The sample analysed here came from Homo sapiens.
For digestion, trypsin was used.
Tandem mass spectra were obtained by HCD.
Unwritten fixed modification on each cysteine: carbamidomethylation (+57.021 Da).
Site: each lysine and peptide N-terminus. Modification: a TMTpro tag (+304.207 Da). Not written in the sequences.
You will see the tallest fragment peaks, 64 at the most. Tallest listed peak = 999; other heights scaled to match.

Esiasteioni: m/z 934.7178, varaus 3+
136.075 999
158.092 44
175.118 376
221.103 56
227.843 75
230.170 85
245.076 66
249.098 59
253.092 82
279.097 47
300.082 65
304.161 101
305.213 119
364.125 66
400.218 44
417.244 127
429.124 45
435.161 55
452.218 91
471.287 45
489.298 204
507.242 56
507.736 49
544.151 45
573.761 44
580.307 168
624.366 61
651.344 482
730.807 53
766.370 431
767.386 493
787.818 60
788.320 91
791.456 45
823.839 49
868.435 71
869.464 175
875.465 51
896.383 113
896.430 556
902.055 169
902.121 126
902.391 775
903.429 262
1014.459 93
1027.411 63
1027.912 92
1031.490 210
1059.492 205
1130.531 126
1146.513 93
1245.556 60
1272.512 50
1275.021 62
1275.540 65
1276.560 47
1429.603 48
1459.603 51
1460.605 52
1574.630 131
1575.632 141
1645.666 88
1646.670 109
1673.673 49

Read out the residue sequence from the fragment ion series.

Precursor neutral mass is 2801.132 Da (m/z 934.7178, charge state 3+).

y ions, from the C-terminus, starting at water plus a proton (19.018):
y1 175.118: +156.100 = R
y2 304.161: +129.043 = E
y3 417.244: +113.083 = L/I
y4 580.307: +163.063 = Y
y5 651.344: +71.037 = A
y6 766.370: +115.026 = D
y7 903.429: +137.059 = H
y8 1031.490: +128.061 = Q
y9 1146.513: +115.023 = D
MH+ - last y ion: 1655.63 = a gap, not read here

For the b series, read from the N-terminus and start from a proton (1.007):
b2 489.298: +488.291 = tentatively P + S, after taking off the terminal +304.21, order unknown
b4 767.386: +278.088 = tentatively D + Y, or M + M(+15.99), order unknown
b5 896.430: +129.044 = E
b6 1059.492: +163.062 = Y
b7 1130.531: +71.039 = A
b8 1245.556: +115.025 = D

Joining the ladders at b 1245.556 and y 1146.513: 411.08 = a gap, not read here

Reading, N- to C-terminus: [488.291 Da][278.088 Da]EYAD[411.08 Da]DQHDAYLER (unresolved stretches are given as masses). Any L could be I.

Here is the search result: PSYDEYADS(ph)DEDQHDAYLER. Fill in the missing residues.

- (tmtpro)-PS: calculated 488.292, observed 488.291
- YD: calculated 278.090, observed 278.088
- S(ph)DE: calculated 411.068, observed 411.08
Peptide mass: 2801.130 Da (calculated).

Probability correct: 99%
Peak labels: 136.075 imm(Y), 158.092 y1-NH3, 175.118 y1, 245.076 int(DE), 253.092 int(HD), 279.097 int(YD), 304.161 y2, 305.213 tag ion, 400.218 y3-NH3, 417.244 y3, 452.218 y7 2+, 471.287 b2-H2O, 489.298 b2, 507.242 y8-H2O 2+, 507.736 y8-NH3 2+, 573.761 y9 2+, 580.307 y4, 624.366 a3, 651.344 y5, 766.370 y6, 767.386 b4, 787.818 y13-H3PO4 2+, 788.320 y13-H3PO4 2+ iso1, 868.435 a5, 896.430 b5, 902.055 prec-H3PO4 3+, 903.429 y7, 1014.459 y8-NH3, 1027.411 b15-H3PO4 2+, 1027.912 b15-H3PO4 2+ iso1, 1031.490 y8, 1059.492 b6, 1130.531 b7, 1146.513 y9, 1245.556 b8, 1429.603 b10-H3PO4, 1459.603 y12-H3PO4, 1460.605 y12-H3PO4 iso1, 1574.630 y13-H3PO4, 1575.632 y13-H3PO4 iso1, 1645.666 y14-H3PO4, 1646.670 y14-H3PO4 iso1, 1673.673 b12-H3PO4